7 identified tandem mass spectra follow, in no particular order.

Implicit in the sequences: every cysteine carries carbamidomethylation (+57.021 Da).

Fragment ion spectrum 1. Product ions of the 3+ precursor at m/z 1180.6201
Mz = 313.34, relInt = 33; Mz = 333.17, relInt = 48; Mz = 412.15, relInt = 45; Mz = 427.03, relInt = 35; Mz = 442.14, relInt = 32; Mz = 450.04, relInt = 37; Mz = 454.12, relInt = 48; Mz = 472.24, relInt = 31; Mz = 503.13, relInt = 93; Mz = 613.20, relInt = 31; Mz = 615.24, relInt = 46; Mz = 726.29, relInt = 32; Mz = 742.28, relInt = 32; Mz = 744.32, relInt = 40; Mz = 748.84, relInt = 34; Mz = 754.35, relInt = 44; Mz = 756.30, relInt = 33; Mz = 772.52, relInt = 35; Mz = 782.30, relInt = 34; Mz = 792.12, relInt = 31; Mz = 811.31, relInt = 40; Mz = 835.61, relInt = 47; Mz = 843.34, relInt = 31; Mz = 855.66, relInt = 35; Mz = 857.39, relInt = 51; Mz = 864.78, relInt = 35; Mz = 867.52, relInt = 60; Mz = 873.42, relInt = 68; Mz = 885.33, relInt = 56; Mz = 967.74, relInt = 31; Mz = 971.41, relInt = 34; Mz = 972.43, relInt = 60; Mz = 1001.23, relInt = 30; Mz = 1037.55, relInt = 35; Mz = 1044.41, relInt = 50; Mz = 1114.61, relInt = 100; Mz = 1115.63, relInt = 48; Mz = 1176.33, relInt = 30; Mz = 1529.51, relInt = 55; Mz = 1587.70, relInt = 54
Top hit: GTEAIAQTLADKQDAITIIGGGDSVAAVEQLGLGEK [0.90]
Modifications: none | Theoretical neutral mass: 3538.8366 Da | Precursor mass error: +0.5 ppm | From protein: Phosphoglycerate kinase (pgk, Q10Z46) | Position in protein: 334-369 | Order taken from the database: G1-I5, A6-L9, A10-G20, G21-V25, Q30-L31, G32-L33, G34-K36
Assignments:
Mz = 313.34, relInt = 33, id = ?; Mz = 333.17, relInt = 48, id = y3; Mz = 412.15, relInt = 45, id = ?; Mz = 427.03, relInt = 35, id = ?; Mz = 442.14, relInt = 32, id = ?; Mz = 450.04, relInt = 37, id = ?; Mz = 454.12, relInt = 48, id = b5-H2O; Mz = 472.24, relInt = 31, id = b5; Mz = 503.13, relInt = 93, id = y5; Mz = 613.20, relInt = 31, id = ?; Mz = 615.24, relInt = 46, id = ?; Mz = 726.29, relInt = 32, id = ?; Mz = 742.28, relInt = 32, id = ?; Mz = 744.32, relInt = 40, id = y7; Mz = 748.84, relInt = 34, id = ?; Mz = 754.35, relInt = 44, id = ?; Mz = 756.30, relInt = 33, id = ?; Mz = 772.52, relInt = 35, id = ?; Mz = 782.30, relInt = 34, id = ?; Mz = 792.12, relInt = 31, id = ?; Mz = 811.31, relInt = 40, id = ?; Mz = 835.61, relInt = 47, id = ?; Mz = 843.34, relInt = 31, id = ?; Mz = 855.66, relInt = 35, id = ?; Mz = 857.39, relInt = 51, id = ?; Mz = 864.78, relInt = 35, id = ?; Mz = 867.52, relInt = 60, id = ?; Mz = 873.42, relInt = 68, id = y8; Mz = 885.33, relInt = 56, id = b9; Mz = 967.74, relInt = 31, id = ?; Mz = 971.41, relInt = 34, id = ?; Mz = 972.43, relInt = 60, id = y9; Mz = 1001.23, relInt = 30, id = ?; Mz = 1037.55, relInt = 35, id = ?; Mz = 1044.41, relInt = 50, id = ?; Mz = 1114.61, relInt = 100, id = y11; Mz = 1115.63, relInt = 48, id = y11 isotope; Mz = 1176.33, relInt = 30, id = ?; Mz = 1529.51, relInt = 55, id = y16; Mz = 1587.70, relInt = 54, id = ?

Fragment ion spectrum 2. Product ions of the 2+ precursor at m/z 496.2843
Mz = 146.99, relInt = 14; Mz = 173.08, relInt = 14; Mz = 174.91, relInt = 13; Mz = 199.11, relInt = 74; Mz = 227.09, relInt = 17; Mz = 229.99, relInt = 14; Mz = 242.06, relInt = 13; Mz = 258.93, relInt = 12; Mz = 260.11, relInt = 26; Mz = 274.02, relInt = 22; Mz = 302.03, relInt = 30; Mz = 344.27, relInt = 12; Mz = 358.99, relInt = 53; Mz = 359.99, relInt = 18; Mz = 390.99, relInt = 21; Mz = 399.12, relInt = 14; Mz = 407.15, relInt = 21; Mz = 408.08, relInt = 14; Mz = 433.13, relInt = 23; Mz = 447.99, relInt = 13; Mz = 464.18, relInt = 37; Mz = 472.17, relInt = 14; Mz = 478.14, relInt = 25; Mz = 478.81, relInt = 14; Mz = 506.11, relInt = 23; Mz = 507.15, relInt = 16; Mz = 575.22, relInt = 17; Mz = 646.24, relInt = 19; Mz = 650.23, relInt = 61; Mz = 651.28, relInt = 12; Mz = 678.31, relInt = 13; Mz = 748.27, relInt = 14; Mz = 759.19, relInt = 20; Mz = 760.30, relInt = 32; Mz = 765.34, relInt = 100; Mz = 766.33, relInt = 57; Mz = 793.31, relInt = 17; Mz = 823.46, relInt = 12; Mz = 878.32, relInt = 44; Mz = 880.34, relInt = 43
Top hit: IIDWGFLK [0.99]
Modifications: none | Theoretical neutral mass: 990.5539 Da | Precursor mass error: +0.2 ppm | Order taken from the database: none
Assignments:
Mz = 146.99, relInt = 14, id = y1; Mz = 173.08, relInt = 14, id = ?; Mz = 174.91, relInt = 13, id = ?; Mz = 199.11, relInt = 74, id = a2; Mz = 227.09, relInt = 17, id = b2; Mz = 229.99, relInt = 14, id = ?; Mz = 242.06, relInt = 13, id = y2-H2O; Mz = 258.93, relInt = 12, id = ?; Mz = 260.11, relInt = 26, id = y2; Mz = 274.02, relInt = 22, id = ?; Mz = 302.03, relInt = 30, id = ?; Mz = 344.27, relInt = 12, id = ?; Mz = 358.99, relInt = 53, id = ?; Mz = 359.99, relInt = 18, id = ?; Mz = 390.99, relInt = 21, id = ?; Mz = 399.12, relInt = 14, id = ?; Mz = 407.15, relInt = 21, id = y3; Mz = 408.08, relInt = 14, id = ?; Mz = 433.13, relInt = 23, id = ?; Mz = 447.99, relInt = 13, id = ?; Mz = 464.18, relInt = 37, id = y4; Mz = 472.17, relInt = 14, id = ?; Mz = 478.14, relInt = 25, id = ?; Mz = 478.81, relInt = 14, id = ?; Mz = 506.11, relInt = 23, id = ?; Mz = 507.15, relInt = 16, id = ?; Mz = 575.22, relInt = 17, id = ?; Mz = 646.24, relInt = 19, id = ?; Mz = 650.23, relInt = 61, id = y5; Mz = 651.28, relInt = 12, id = y5 isotope; Mz = 678.31, relInt = 13, id = ?; Mz = 748.27, relInt = 14, id = y6-NH3; Mz = 759.19, relInt = 20, id = ?; Mz = 760.30, relInt = 32, id = ?; Mz = 765.34, relInt = 100, id = y6; Mz = 766.33, relInt = 57, id = y6 isotope; Mz = 793.31, relInt = 17, id = ?; Mz = 823.46, relInt = 12, id = ?; Mz = 878.32, relInt = 44, id = y7; Mz = 880.34, relInt = 43, id = ?

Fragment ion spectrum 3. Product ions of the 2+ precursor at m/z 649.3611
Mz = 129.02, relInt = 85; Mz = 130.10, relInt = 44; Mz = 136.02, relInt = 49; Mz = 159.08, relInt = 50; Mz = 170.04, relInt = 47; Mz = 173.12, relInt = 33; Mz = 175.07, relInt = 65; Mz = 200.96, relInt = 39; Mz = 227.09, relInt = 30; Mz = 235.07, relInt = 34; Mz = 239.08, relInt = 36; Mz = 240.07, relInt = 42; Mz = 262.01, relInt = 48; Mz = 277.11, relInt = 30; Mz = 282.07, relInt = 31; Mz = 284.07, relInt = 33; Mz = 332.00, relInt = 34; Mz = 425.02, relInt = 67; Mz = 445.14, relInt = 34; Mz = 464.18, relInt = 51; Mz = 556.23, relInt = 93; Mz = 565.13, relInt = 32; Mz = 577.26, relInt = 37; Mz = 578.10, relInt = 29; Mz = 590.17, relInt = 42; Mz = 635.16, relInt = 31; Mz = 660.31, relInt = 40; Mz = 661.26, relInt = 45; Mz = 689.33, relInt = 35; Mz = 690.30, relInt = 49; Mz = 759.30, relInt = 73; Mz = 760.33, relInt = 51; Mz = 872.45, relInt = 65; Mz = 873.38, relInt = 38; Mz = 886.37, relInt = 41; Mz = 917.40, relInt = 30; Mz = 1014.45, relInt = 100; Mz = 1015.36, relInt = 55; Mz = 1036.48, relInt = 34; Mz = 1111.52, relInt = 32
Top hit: WPPTLINSLEK [0.90]
Modifications: none | Theoretical neutral mass: 1296.7078 Da | Precursor mass error: -0.1 ppm | From protein: TPR repeat (Tery_1009, Q117D8) | Position in protein: 258-268 | Order taken from the database: T4-I6, N7-K11
Assignments:
Mz = 129.02, relInt = 85, id = y1-H2O; Mz = 130.10, relInt = 44, id = ?; Mz = 136.02, relInt = 49, id = ?; Mz = 159.08, relInt = 50, id = ?; Mz = 170.04, relInt = 47, id = ?; Mz = 173.12, relInt = 33, id = ?; Mz = 175.07, relInt = 65, id = ?; Mz = 200.96, relInt = 39, id = ?; Mz = 227.09, relInt = 30, id = ?; Mz = 235.07, relInt = 34, id = ?; Mz = 239.08, relInt = 36, id = ?; Mz = 240.07, relInt = 42, id = ?; Mz = 262.01, relInt = 48, id = ?; Mz = 277.11, relInt = 30, id = ?; Mz = 282.07, relInt = 31, id = ?; Mz = 284.07, relInt = 33, id = b2; Mz = 332.00, relInt = 34, id = ?; Mz = 425.02, relInt = 67, id = ?; Mz = 445.14, relInt = 34, id = ?; Mz = 464.18, relInt = 51, id = b4-H2O; Mz = 556.23, relInt = 93, id = y10^2; Mz = 565.13, relInt = 32, id = ?; Mz = 577.26, relInt = 37, id = ?; Mz = 578.10, relInt = 29, id = ?; Mz = 590.17, relInt = 42, id = y5; Mz = 635.16, relInt = 31, id = ?; Mz = 660.31, relInt = 40, id = ?; Mz = 661.26, relInt = 45, id = ?; Mz = 689.33, relInt = 35, id = ?; Mz = 690.30, relInt = 49, id = ?; Mz = 759.30, relInt = 73, id = ?; Mz = 760.33, relInt = 51, id = ?; Mz = 872.45, relInt = 65, id = ?; Mz = 873.38, relInt = 38, id = ?; Mz = 886.37, relInt = 41, id = ?; Mz = 917.40, relInt = 30, id = y8; Mz = 1014.45, relInt = 100, id = y9; Mz = 1015.36, relInt = 55, id = y9 isotope; Mz = 1036.48, relInt = 34, id = ?; Mz = 1111.52, relInt = 32, id = y10

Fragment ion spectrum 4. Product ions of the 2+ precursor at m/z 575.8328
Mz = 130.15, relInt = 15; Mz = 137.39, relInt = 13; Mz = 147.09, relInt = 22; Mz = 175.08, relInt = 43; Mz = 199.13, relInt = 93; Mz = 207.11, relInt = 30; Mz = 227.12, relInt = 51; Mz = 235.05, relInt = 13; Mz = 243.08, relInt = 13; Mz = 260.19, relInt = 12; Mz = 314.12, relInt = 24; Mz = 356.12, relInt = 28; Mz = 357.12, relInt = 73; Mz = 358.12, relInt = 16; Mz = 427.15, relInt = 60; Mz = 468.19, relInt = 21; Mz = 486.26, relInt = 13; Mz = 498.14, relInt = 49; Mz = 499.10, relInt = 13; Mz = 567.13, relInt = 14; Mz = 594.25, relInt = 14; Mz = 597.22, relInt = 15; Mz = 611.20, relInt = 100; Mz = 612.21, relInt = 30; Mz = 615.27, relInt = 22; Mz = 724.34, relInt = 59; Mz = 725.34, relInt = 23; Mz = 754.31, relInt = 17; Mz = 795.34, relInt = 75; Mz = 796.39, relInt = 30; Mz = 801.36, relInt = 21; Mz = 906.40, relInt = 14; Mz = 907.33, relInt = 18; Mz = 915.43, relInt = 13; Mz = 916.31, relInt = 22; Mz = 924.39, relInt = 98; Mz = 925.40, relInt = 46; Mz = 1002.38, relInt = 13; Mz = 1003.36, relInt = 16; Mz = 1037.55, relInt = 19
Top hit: LLEAILAHDR [0.99]
Modifications: none | Theoretical neutral mass: 1149.6506 Da | Precursor mass error: +0.4 ppm | From protein: Gas vesicle synthesis GvpLGvpF (Tery_2340, Q112L4) | Position in protein: 54-63 | Order taken from the database: A7-D9
Assignments:
Mz = 130.15, relInt = 15, id = ?; Mz = 137.39, relInt = 13, id = ?; Mz = 147.09, relInt = 22, id = ?; Mz = 175.08, relInt = 43, id = y1; Mz = 199.13, relInt = 93, id = a2; Mz = 207.11, relInt = 30, id = ?; Mz = 227.12, relInt = 51, id = b2; Mz = 235.05, relInt = 13, id = ?; Mz = 243.08, relInt = 13, id = ?; Mz = 260.19, relInt = 12, id = ?; Mz = 314.12, relInt = 24, id = ?; Mz = 356.12, relInt = 28, id = b3; Mz = 357.12, relInt = 73, id = ?; Mz = 358.12, relInt = 16, id = ?; Mz = 427.15, relInt = 60, id = y3 or b4; Mz = 468.19, relInt = 21, id = ?; Mz = 486.26, relInt = 13, id = ?; Mz = 498.14, relInt = 49, id = y4; Mz = 499.10, relInt = 13, id = y4 isotope; Mz = 567.13, relInt = 14, id = ?; Mz = 594.25, relInt = 14, id = y5-NH3; Mz = 597.22, relInt = 15, id = ?; Mz = 611.20, relInt = 100, id = y5; Mz = 612.21, relInt = 30, id = y5 isotope; Mz = 615.27, relInt = 22, id = ?; Mz = 724.34, relInt = 59, id = y6; Mz = 725.34, relInt = 23, id = y6 isotope; Mz = 754.31, relInt = 17, id = ?; Mz = 795.34, relInt = 75, id = y7; Mz = 796.39, relInt = 30, id = y7 isotope; Mz = 801.36, relInt = 21, id = ?; Mz = 906.40, relInt = 14, id = y8-H2O; Mz = 907.33, relInt = 18, id = y8-NH3; Mz = 915.43, relInt = 13, id = ?; Mz = 916.31, relInt = 22, id = ?; Mz = 924.39, relInt = 98, id = y8; Mz = 925.40, relInt = 46, id = y8 isotope; Mz = 1002.38, relInt = 13, id = ?; Mz = 1003.36, relInt = 16, id = ?; Mz = 1037.55, relInt = 19, id = y9

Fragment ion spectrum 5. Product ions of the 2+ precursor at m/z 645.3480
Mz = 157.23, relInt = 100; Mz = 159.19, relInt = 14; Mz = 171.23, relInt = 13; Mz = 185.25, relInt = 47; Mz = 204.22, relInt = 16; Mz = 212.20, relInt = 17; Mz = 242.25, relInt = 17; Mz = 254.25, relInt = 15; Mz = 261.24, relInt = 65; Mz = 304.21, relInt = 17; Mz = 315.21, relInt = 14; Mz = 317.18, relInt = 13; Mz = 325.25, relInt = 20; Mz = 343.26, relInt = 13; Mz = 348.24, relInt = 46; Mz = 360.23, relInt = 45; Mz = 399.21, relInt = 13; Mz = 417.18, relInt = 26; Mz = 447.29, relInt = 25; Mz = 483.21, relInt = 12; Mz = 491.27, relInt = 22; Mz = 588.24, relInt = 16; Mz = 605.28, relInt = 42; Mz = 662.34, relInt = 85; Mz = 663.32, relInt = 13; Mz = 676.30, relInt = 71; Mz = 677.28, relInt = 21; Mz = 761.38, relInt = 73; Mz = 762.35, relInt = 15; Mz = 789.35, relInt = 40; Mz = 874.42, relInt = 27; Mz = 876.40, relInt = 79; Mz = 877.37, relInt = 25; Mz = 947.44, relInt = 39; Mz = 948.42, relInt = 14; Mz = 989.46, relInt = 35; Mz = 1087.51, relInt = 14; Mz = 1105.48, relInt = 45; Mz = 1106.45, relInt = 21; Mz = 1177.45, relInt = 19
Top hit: ALGTASLANMVGGK [0.99]
Modifications: none | Theoretical neutral mass: 1288.6809 Da | Precursor mass error: +0.4 ppm | From protein: Uncharacterized protein (Tery_1809, Q114K8) | Position in protein: 89-102 | Order taken from the database: A1-L2, G13-K14
Assignments:
Mz = 157.23, relInt = 100, id = a2; Mz = 159.19, relInt = 14, id = ?; Mz = 171.23, relInt = 13, id = ?; Mz = 185.25, relInt = 47, id = b2; Mz = 204.22, relInt = 16, id = y2; Mz = 212.20, relInt = 17, id = ?; Mz = 242.25, relInt = 17, id = b3; Mz = 254.25, relInt = 15, id = ?; Mz = 261.24, relInt = 65, id = y3; Mz = 304.21, relInt = 17, id = ?; Mz = 315.21, relInt = 14, id = a4; Mz = 317.18, relInt = 13, id = ?; Mz = 325.25, relInt = 20, id = b4-H2O; Mz = 343.26, relInt = 13, id = b4; Mz = 348.24, relInt = 46, id = ?; Mz = 360.23, relInt = 45, id = y4; Mz = 399.21, relInt = 13, id = ?; Mz = 417.18, relInt = 26, id = ?; Mz = 447.29, relInt = 25, id = ?; Mz = 483.21, relInt = 12, id = b6-H2O; Mz = 491.27, relInt = 22, id = y5; Mz = 588.24, relInt = 16, id = y6-NH3; Mz = 605.28, relInt = 42, id = y6; Mz = 662.34, relInt = 85, id = ?; Mz = 663.32, relInt = 13, id = ?; Mz = 676.30, relInt = 71, id = y7; Mz = 677.28, relInt = 21, id = y7 isotope; Mz = 761.38, relInt = 73, id = ?; Mz = 762.35, relInt = 15, id = ?; Mz = 789.35, relInt = 40, id = y8; Mz = 874.42, relInt = 27, id = ?; Mz = 876.40, relInt = 79, id = y9; Mz = 877.37, relInt = 25, id = y9 isotope; Mz = 947.44, relInt = 39, id = y10; Mz = 948.42, relInt = 14, id = y10 isotope; Mz = 989.46, relInt = 35, id = ?; Mz = 1087.51, relInt = 14, id = y12-H2O; Mz = 1105.48, relInt = 45, id = y12; Mz = 1106.45, relInt = 21, id = y12 isotope; Mz = 1177.45, relInt = 19, id = ?

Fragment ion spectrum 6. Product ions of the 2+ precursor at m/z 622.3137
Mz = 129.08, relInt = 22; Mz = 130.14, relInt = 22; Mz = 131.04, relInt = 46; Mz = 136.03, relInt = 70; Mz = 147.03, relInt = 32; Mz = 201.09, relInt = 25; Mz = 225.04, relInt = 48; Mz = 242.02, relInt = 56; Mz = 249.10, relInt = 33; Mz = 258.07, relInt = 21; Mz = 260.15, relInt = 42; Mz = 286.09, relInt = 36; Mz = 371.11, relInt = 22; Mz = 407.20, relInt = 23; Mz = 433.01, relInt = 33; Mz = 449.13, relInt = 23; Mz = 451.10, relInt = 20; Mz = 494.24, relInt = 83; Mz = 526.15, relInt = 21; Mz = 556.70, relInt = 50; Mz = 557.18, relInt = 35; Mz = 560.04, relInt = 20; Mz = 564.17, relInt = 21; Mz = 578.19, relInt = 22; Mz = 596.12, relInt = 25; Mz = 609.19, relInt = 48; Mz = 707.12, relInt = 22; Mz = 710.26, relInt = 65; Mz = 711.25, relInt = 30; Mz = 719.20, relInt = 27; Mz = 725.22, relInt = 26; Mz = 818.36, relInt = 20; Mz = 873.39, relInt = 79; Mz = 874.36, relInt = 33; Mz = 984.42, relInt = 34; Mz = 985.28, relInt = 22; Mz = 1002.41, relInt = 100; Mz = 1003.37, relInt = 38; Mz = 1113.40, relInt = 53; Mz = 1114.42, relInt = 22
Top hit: IQEYTDSFIK [0.99]
Modifications: none | Theoretical neutral mass: 1242.6132 Da | Precursor mass error: -0.3 ppm | From protein: Chaperone protein ClpB (clpB, Q118T1) | Position in protein: 62-71 | Order taken from the database: I1-Q2
Assignments:
Mz = 129.08, relInt = 22, id = y1-H2O; Mz = 130.14, relInt = 22, id = ?; Mz = 131.04, relInt = 46, id = ?; Mz = 136.03, relInt = 70, id = Imm-Y; Mz = 147.03, relInt = 32, id = y1; Mz = 201.09, relInt = 25, id = ?; Mz = 225.04, relInt = 48, id = b2-NH3; Mz = 242.02, relInt = 56, id = b2; Mz = 249.10, relInt = 33, id = ?; Mz = 258.07, relInt = 21, id = ?; Mz = 260.15, relInt = 42, id = y2; Mz = 286.09, relInt = 36, id = ?; Mz = 371.11, relInt = 22, id = b3; Mz = 407.20, relInt = 23, id = y3; Mz = 433.01, relInt = 33, id = ?; Mz = 449.13, relInt = 23, id = ?; Mz = 451.10, relInt = 20, id = ?; Mz = 494.24, relInt = 83, id = y4; Mz = 526.15, relInt = 21, id = ?; Mz = 556.70, relInt = 50, id = ?; Mz = 557.18, relInt = 35, id = ?; Mz = 560.04, relInt = 20, id = ?; Mz = 564.17, relInt = 21, id = ?; Mz = 578.19, relInt = 22, id = ?; Mz = 596.12, relInt = 25, id = ?; Mz = 609.19, relInt = 48, id = y5; Mz = 707.12, relInt = 22, id = ?; Mz = 710.26, relInt = 65, id = y6; Mz = 711.25, relInt = 30, id = y6 isotope; Mz = 719.20, relInt = 27, id = ?; Mz = 725.22, relInt = 26, id = ?; Mz = 818.36, relInt = 20, id = ?; Mz = 873.39, relInt = 79, id = y7; Mz = 874.36, relInt = 33, id = y7 isotope; Mz = 984.42, relInt = 34, id = b8; Mz = 985.28, relInt = 22, id = b8 isotope; Mz = 1002.41, relInt = 100, id = y8; Mz = 1003.37, relInt = 38, id = y8 isotope; Mz = 1113.40, relInt = 53, id = ?; Mz = 1114.42, relInt = 22, id = ?

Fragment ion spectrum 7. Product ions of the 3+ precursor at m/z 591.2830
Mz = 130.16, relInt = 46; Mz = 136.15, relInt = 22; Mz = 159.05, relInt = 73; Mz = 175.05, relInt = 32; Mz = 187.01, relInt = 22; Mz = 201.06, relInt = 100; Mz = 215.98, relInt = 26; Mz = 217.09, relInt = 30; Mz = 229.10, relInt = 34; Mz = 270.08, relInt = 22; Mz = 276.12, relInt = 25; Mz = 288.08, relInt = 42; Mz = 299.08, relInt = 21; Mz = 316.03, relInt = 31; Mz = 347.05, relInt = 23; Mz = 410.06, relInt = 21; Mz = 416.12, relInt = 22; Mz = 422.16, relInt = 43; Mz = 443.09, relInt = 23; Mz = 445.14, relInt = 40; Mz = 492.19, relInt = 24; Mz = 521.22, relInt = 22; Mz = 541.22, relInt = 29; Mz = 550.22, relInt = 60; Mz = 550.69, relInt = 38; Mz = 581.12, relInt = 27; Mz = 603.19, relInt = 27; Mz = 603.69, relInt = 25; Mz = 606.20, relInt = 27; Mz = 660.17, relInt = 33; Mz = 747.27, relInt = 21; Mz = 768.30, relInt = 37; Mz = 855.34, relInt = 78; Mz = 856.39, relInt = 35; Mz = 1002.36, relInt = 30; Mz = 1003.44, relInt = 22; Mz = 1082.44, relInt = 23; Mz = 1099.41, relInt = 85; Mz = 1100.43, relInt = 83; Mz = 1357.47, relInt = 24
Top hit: VEWEEPFSCSVFKK [0.99]
Modifications: only the fixed ones | Theoretical neutral mass: 1770.8287 Da | Precursor mass error: -0.9 ppm | From protein: Methyltransferase type 12 (Tery_1776, Q114N9) | Position in protein: 32-45 | Order taken from the database: V1-E2, C9-S10, F12-K14
Assignments:
Mz = 130.16, relInt = 46, id = ?; Mz = 136.15, relInt = 22, id = ?; Mz = 159.05, relInt = 73, id = Imm-W; Mz = 175.05, relInt = 32, id = ?; Mz = 187.01, relInt = 22, id = ?; Mz = 201.06, relInt = 100, id = a2; Mz = 215.98, relInt = 26, id = ?; Mz = 217.09, relInt = 30, id = ?; Mz = 229.10, relInt = 34, id = b2; Mz = 270.08, relInt = 22, id = ?; Mz = 276.12, relInt = 25, id = ?; Mz = 288.08, relInt = 42, id = ?; Mz = 299.08, relInt = 21, id = ?; Mz = 316.03, relInt = 31, id = ?; Mz = 347.05, relInt = 23, id = ?; Mz = 410.06, relInt = 21, id = ?; Mz = 416.12, relInt = 22, id = ?; Mz = 422.16, relInt = 43, id = y3; Mz = 443.09, relInt = 23, id = ?; Mz = 445.14, relInt = 40, id = ?; Mz = 492.19, relInt = 24, id = ?; Mz = 521.22, relInt = 22, id = y4; Mz = 541.22, relInt = 29, id = y9-H2O^2; Mz = 550.22, relInt = 60, id = y9^2; Mz = 550.69, relInt = 38, id = ?; Mz = 581.12, relInt = 27, id = ?; Mz = 603.19, relInt = 27, id = ?; Mz = 603.69, relInt = 25, id = ?; Mz = 606.20, relInt = 27, id = y10-NH3^2 or y10-H2O^2; Mz = 660.17, relInt = 33, id = ?; Mz = 747.27, relInt = 21, id = ?; Mz = 768.30, relInt = 37, id = y6; Mz = 855.34, relInt = 78, id = y7; Mz = 856.39, relInt = 35, id = y7 isotope; Mz = 1002.36, relInt = 30, id = y8; Mz = 1003.44, relInt = 22, id = y8 isotope; Mz = 1082.44, relInt = 23, id = y9-NH3; Mz = 1099.41, relInt = 85, id = y9; Mz = 1100.43, relInt = 83, id = ?; Mz = 1357.47, relInt = 24, id = y11

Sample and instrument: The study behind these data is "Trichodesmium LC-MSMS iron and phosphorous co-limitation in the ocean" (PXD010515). organism=Trichodesmium erythraeum IMS101. The sample: strain: IMS101. Enzymatic digestion was performed using trypsin. These spectra were measured on Orbitrap Fusion. Fragment tolerance: 0.5 m/z.